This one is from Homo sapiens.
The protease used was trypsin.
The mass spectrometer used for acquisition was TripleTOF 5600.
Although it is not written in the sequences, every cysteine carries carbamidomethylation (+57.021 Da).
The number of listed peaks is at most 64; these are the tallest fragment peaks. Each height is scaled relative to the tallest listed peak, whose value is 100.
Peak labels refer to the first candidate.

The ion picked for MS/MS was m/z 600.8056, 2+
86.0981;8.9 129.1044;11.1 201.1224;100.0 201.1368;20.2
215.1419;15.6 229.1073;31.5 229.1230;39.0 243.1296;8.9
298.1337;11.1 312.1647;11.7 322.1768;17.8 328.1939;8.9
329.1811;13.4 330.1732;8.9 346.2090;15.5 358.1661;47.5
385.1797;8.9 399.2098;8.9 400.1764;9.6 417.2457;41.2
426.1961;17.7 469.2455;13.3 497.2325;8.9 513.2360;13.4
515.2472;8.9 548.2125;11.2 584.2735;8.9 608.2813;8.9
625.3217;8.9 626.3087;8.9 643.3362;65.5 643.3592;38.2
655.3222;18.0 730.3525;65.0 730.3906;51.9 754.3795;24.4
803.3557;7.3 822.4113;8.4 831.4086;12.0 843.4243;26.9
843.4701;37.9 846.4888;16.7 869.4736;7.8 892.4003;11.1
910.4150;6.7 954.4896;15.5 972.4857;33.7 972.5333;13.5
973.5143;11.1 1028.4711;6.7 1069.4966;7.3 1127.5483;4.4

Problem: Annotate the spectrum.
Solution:
| m/z | ion |
|---|---|
| 86.10 | imm(L/I) |
| 201.12 | a2 |
| 322.18 | y6^2 |
| 329.18 | y3-NH3 |
| 346.21 | y3 |
| 358.17 | b3 |
| 417.25 | y4 |
| 426.20 | int. PEAQ |
| 497.23 | int. PEAQA |
| 625.32 | y6-H2O |
| 626.31 | y6-NH3 |
| 643.34 | y6 |
| 655.32 | b6 |
| 843.47 | y8 |
| 954.49 | y9-H2O |
| 972.49 | y9 |

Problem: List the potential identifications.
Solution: DIELSPEAQAK
Conf.: 99%

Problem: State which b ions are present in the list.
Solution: b3 and b6.

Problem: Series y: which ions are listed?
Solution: y3, y4, y6, y8 and y9.

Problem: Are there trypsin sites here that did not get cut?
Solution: No, none.